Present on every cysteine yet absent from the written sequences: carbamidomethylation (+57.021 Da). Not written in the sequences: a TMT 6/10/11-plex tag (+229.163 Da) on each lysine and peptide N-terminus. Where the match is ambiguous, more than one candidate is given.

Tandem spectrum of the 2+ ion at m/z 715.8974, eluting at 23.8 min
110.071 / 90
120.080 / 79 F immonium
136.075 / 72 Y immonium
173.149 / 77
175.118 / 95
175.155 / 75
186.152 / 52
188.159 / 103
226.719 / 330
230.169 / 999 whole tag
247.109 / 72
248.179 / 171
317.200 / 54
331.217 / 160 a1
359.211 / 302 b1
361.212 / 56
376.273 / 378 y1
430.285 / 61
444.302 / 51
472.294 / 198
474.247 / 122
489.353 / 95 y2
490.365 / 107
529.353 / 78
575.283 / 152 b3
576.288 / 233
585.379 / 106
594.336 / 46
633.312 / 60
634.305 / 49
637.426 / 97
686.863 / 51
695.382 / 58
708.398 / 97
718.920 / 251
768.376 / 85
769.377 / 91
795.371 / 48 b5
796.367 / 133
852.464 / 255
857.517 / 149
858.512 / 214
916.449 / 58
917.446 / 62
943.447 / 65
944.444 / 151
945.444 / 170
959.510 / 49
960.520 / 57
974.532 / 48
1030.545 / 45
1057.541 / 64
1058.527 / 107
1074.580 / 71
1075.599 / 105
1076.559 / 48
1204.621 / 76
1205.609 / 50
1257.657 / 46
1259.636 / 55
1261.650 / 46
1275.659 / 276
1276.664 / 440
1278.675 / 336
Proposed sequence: ETDGYFIK
Confidence: near certain
Runners-up: n/a
Mods: only the fixed ones
Molecular formula: C61[13C]8H105N11[15N]2O19
Mass error: -3.9 ppm
Bonds covered: 5 of 7

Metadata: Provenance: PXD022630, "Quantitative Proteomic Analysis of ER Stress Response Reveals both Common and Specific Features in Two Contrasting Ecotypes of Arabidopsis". The sample was prepared from Arabidopsis thaliana. Sample details: material: whole seedlings. The protein sample was treated with trypsin for digestion. MS2 spectra: HCD, acquired on Q Exactive.